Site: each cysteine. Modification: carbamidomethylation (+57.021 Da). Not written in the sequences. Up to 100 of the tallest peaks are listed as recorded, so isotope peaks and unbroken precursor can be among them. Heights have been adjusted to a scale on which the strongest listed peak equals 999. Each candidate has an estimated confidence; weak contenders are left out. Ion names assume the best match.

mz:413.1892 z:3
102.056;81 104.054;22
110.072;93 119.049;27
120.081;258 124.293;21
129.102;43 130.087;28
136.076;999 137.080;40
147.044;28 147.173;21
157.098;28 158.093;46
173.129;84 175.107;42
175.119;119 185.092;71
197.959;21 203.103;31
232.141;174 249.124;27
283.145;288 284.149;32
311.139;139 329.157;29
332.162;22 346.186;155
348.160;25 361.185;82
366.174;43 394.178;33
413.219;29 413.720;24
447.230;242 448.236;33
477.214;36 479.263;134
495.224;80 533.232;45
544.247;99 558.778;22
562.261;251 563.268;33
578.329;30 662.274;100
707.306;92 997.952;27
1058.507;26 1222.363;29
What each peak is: 120.08 imm(F), 136.08 imm(Y), 137.08 imm(Y) M+1, 158.09 y(1)-NH3+, 175.11 internal TT-CO, 175.12 y(1)+, 185.09 internal TT-H2O, 203.10 internal TT, 232.14 y(2)+, 249.12 internal FT, 283.15 a(2)+, 284.15 a(2)+ M+1, 311.14 b(2)+, 329.16 y(3)-NH3+, 346.19 y(3)+, 394.18 b(3)-H2O+, 447.23 y(4)+, 448.24 y(4)+ M+1, 495.22 b(4)-H2O+, 544.25 y(5)-H2O+, 562.26 y(5)+, 563.27 y(5)+ M+1, 707.31 y(6)-H2O+
Plausible peptides:
#1 YFTTYDTNGR, 0.99
Modified residues: none | Molecular formula: C55H76N14O19 | Calculated mass: 1236.5411 Da | Precursor mass error: +3.8 ppm | Protein match: Calcium-activated chloride channel regulator 1 (CLCA1, A8K7I4) | Precursor neutral mass: 1236.546 Da | Order not fixed by the main ion series: Y1-F2, T3-Y5

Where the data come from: Derived from Homo sapiens. Conditions of this sample: material: colorectal tissue, microdissected cells (FFPE); clinical group: adenoma. Enzyme used for proteolysis: trypsin. How were the ions fragmented? By HCD.